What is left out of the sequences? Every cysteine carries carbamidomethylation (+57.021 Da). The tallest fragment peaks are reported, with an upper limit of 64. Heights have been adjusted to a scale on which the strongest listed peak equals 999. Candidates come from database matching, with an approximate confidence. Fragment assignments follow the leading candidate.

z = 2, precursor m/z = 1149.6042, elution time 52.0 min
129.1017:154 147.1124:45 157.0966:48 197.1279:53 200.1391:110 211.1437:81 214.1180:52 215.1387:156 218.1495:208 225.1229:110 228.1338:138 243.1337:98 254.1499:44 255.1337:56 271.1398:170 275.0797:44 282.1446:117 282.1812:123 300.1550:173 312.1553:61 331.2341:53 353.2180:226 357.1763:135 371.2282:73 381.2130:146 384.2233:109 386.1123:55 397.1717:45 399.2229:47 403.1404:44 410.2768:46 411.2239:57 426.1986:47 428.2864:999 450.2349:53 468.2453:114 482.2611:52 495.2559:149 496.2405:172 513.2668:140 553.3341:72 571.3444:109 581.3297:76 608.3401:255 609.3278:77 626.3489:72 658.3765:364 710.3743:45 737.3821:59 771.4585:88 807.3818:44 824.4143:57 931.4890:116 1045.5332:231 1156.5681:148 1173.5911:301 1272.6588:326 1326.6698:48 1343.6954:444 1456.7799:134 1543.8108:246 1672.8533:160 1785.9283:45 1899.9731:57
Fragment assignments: 147.11 y1, 218.15 y2, 331.23 y3, 428.29 y4, 571.34 y5, 658.38 y6, 771.46 y7, 931.49 y8, 1045.53 y9, 1173.59 y10, 1272.66 y11, 1343.70 y12, 1456.78 y13, 1543.81 y14, 1672.85 y15, 1785.93 y16, 1899.97 y17, 243.13 b2, 300.16 b3, 399.22 b4, 513.27 b5, 626.35 b6, 129.10 y1-H2O, 200.14 y2-H2O, 410.28 y4-H2O, 553.33 y5-H2O, 1156.57 y10-NH3, 1326.67 y12-NH3, 225.12 b2-H2O, 282.14 b3-H2O, 381.21 b4-H2O, 495.26 b5-H2O, 496.24 b5-NH3, 608.34 b6-H2O, 609.33 b6-NH3, 737.38 b7-H2O, 824.41 b8-H2O, 215.14 a2, 371.23 a4, 157.10 int(GV), 211.14 int(PL), 214.12 int(VN), 228.13 int(NL), 271.14 int(GVN), 275.08 int(NC), 282.18 int(PLA), 357.18 int(NLE), 384.22 int(IGVN), 403.14 int(QNC)
Top candidate: EIGVNLESLAVQNCISE[Methyl]PLAK
Posterior probability: 90%
Close rivals: nothing close
Precursor error: +0.1 ppm
Explained intensity: 88%
Backbone bonds with an ion: 19 of 20

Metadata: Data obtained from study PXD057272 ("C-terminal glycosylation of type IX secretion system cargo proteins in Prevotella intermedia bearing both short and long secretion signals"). Sample organism: Prevotella intermedia ATCC 25611 = DSM 20706. Sample conditions: strain: ATCC 25611; medium: brain-heart infusion and tryptic soy broth with hemin, vitamin K and cysteine; time: 24 h growth. The protein sample was treated with trypsin for digestion. Spectra were acquired on Orbitrap Fusion Lumos.